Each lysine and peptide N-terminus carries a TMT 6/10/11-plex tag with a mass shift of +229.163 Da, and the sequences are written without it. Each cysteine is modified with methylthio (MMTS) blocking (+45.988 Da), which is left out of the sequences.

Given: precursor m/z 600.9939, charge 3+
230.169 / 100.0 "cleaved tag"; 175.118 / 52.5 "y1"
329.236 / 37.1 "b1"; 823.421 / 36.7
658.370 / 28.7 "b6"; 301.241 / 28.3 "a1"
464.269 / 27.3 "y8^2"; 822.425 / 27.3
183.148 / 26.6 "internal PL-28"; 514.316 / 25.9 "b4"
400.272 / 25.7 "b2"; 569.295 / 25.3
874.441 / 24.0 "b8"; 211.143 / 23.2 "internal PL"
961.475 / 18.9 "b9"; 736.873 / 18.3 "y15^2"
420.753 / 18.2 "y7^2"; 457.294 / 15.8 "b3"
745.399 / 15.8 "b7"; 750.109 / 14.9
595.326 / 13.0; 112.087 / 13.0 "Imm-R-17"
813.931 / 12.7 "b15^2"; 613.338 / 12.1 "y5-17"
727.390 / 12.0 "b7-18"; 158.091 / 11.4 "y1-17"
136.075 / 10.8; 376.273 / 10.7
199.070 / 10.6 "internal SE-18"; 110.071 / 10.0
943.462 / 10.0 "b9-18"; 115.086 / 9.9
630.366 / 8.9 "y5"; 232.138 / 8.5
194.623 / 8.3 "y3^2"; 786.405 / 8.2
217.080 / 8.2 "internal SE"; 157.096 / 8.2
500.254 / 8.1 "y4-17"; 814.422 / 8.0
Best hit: VAGGSGSESPLLEGRR - almost certain
Monoisotopic mass: 1799.9693 Da
Share of listed intensity explained: 76%
Cleavages seen: 11 of 15
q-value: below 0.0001
Stretches of unproven order: S5-G6, P10-L11, L12-E13, G14-R15

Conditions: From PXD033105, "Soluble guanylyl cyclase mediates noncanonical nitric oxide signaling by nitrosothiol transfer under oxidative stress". Organisms in this study: Mus musculus and Rattus norvegicus. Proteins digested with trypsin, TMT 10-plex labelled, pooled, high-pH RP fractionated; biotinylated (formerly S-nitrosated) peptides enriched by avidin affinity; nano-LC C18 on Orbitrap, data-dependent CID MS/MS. Protease: trypsin. What were the spectra measured on? Q Exactive HF.